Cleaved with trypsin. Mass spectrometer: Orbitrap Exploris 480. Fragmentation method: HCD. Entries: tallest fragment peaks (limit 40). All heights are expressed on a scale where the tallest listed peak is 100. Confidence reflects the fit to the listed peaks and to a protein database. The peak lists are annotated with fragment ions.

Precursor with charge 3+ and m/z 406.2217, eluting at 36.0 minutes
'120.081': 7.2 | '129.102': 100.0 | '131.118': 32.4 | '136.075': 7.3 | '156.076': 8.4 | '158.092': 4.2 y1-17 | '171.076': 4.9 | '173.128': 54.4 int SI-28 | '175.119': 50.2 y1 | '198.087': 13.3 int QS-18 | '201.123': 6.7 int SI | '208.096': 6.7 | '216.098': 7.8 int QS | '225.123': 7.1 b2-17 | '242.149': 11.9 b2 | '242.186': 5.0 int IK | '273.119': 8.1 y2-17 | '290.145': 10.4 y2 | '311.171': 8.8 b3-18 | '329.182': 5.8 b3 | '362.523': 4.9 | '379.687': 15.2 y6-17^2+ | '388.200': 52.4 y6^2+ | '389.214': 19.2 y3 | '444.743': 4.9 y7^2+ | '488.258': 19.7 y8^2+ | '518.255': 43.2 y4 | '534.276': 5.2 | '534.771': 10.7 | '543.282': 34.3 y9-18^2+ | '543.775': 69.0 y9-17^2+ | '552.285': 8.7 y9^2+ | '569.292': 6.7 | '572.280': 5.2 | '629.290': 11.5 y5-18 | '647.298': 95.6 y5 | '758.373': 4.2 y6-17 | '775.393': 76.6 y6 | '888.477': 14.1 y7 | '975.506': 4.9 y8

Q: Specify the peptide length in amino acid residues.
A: Its length is 10 residues.

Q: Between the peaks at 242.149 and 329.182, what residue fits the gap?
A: Delta = 87.033; match: serine (S) (residue mass 87.032).

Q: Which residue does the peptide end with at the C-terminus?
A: That is arginine (R).

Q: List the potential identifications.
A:
1. IQSIKEEVDR [99%]

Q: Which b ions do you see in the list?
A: b2 and b3.

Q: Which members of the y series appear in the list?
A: y1, y2, y3, y4, y5, y6, y7, y8 and y9.

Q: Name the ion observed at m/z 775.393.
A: The peak at m/z 775.393 is the ion y6, which here means the last 6 residues (KEEVDR), charge 1+.